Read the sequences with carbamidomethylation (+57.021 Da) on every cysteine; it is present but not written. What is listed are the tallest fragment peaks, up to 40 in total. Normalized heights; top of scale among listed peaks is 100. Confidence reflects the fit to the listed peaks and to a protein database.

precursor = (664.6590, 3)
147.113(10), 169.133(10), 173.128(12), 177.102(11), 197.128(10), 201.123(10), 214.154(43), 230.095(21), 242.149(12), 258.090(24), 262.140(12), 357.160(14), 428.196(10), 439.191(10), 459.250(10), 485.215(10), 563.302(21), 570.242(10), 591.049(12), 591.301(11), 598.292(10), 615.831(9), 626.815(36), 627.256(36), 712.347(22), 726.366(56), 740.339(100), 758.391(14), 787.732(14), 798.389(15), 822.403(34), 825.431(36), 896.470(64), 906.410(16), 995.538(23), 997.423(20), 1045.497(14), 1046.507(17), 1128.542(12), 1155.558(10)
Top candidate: TAHEMGIPCVAVYSTIDK
Estimated confidence: 99%
Modified residues: only the fixed ones
Precursor error: +3.0 ppm
Explained intensity: 61%
Bonds covered: 10 of 17
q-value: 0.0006
Measured neutral mass: 1990.955 Da
Peak identities: 147.113 [y1], 230.095 [internal PC-CO], 258.090 [internal PC], 262.140 [y2], 357.160 [internal PCV], 428.196 [internal GIPC], 439.191 [b4], 563.302 [y5], 626.815 [y11^2], 627.256 [b6], 712.347 [a7], 726.366 [y6], 740.339 [b7], 825.431 [y7], 896.470 [y8], 995.538 [y9], 997.423 [b9]

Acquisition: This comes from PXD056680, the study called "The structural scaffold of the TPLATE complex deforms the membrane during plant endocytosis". Species sampled: Arabidopsis thaliana. The study determines the structure and flexibility of the plant TPLATE endocytic complex by integrative structural approaches including crosslinking mass spectrometry. The protein sample was treated with trypsin for digestion.